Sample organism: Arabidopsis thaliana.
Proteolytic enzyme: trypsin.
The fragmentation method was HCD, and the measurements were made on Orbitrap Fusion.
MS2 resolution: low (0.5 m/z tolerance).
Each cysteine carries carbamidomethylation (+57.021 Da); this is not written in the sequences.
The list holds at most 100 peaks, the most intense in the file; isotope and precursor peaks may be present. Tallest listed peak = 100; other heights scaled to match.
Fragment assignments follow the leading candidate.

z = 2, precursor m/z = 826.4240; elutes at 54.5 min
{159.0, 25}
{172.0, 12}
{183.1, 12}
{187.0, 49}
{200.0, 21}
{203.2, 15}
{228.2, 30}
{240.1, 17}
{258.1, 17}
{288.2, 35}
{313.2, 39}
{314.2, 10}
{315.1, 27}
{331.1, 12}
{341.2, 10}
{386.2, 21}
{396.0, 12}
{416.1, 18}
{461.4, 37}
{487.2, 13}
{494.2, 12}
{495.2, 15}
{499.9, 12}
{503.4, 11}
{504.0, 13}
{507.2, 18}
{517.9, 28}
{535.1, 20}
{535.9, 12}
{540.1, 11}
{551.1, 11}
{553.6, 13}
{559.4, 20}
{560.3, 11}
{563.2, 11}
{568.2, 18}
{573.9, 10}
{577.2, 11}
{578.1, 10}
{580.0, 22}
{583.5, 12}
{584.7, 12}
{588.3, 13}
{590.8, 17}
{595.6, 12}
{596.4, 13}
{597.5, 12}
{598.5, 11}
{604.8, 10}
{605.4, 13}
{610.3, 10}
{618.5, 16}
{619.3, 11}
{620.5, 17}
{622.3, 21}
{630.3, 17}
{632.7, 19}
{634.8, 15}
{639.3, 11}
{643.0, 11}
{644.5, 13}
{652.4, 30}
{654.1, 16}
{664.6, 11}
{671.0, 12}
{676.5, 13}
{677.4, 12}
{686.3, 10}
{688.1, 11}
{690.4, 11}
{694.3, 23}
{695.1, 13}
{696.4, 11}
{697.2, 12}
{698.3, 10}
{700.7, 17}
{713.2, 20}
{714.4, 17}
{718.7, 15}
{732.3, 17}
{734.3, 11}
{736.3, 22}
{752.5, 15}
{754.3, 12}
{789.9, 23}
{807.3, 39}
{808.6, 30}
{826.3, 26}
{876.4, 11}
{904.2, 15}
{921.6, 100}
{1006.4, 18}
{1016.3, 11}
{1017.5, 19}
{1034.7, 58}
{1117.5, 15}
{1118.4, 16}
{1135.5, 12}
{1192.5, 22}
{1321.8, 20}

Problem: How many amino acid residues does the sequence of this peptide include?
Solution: Peptide length = 16 residues.

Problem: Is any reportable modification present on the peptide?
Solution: Nope.

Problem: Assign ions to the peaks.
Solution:
203.2,y_2
331.1,y_3
1117.5,y_11
228.2,b_2
341.2,b_3
535.1,b_5
622.3,b_6
736.3,b_7
807.3,b_8
921.6,b_9
461.4,b_9++
1034.7,b_10
1135.5,b_11
1192.5,b_12
1321.8,b_13
605.4,b_6-NH3
1017.5,b_10-NH3
200.0,a_2
507.2,a_5
313.2,a_3 or y_3-H2O

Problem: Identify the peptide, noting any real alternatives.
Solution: LNIGHSNANITGEQAL, 99%

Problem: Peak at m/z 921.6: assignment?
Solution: mz=921.6; ion=b_9; description=the first 9 residues (LNIGHSNAN), charge 1+